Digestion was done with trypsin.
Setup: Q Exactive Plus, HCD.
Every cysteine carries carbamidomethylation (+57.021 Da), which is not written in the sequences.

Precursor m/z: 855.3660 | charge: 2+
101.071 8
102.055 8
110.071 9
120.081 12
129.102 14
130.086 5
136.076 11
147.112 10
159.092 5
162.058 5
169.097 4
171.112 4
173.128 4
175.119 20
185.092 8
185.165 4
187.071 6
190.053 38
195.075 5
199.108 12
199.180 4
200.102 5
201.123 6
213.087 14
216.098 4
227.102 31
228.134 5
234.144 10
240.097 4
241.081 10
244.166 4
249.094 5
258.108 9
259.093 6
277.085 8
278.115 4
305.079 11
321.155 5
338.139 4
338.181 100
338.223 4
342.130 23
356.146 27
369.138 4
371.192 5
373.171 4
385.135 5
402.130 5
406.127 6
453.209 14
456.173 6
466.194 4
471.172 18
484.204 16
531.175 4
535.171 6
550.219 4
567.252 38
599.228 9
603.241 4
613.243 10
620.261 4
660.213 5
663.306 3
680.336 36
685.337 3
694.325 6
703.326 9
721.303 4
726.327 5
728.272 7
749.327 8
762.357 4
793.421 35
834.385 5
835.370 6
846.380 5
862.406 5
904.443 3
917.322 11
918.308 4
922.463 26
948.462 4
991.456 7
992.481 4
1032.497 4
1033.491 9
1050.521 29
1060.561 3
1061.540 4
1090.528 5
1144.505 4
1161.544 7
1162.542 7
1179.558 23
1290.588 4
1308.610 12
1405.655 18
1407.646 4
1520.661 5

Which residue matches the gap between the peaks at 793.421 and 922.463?
Taking the difference yields 129.042, in agreement with glutamate (E), residue mass 129.043.

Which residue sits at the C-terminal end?
Residue: arginine (R).

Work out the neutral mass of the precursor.
1708.717 Da, which is the difference m/z − 1.00728 multiplied by 2.

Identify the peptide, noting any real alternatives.
(ac)-M(ox)DPEEQELLNDYR [probable]

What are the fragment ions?
101.071 = immonium Q; 102.055 = immonium E; 136.076 = immonium Y; 162.058 = a1; 175.119 = y1; 185.092 = int DP-CO; 190.053 = b1; 199.108 = int PE-CO; 213.087 = int DP; 227.102 = int PE; 228.134 = int LN; 240.097 = int EQ-H2O; 241.081 = b2-CH4SO; 258.108 = int EQ; 259.093 = int EE; 277.085 = a2; 305.079 = b2; 321.155 = y2-NH3; 338.181 = y2; 342.130 = int DPE; 356.146 = int PEE; 371.192 = int QEL; 402.130 = b3; 453.209 = y3; 471.172 = int DPEE; 484.204 = int PEEQ; 531.175 = b4; 550.219 = y4-NH3; 567.252 = y4; 613.243 = int PEEQE; 660.213 = b5; 663.306 = y5-NH3; 680.336 = y5; 694.325 = y11-H2O(2+); 703.326 = y11(2+); 726.327 = int PEEQEL; 793.421 = y6; 904.443 = y7-H2O; 917.322 = b7; 922.463 = y7; 1032.497 = y8-H2O; 1033.491 = y8-NH3; 1050.521 = y8; 1161.544 = y9-H2O; 1162.542 = y9-NH3; 1179.558 = y9; 1290.588 = y10-H2O; 1308.610 = y10; 1405.655 = y11

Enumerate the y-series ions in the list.
y1, y2, y3, y4, y5, y6, y7, y8, y9, y10 and y11.

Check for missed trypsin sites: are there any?
No site was missed.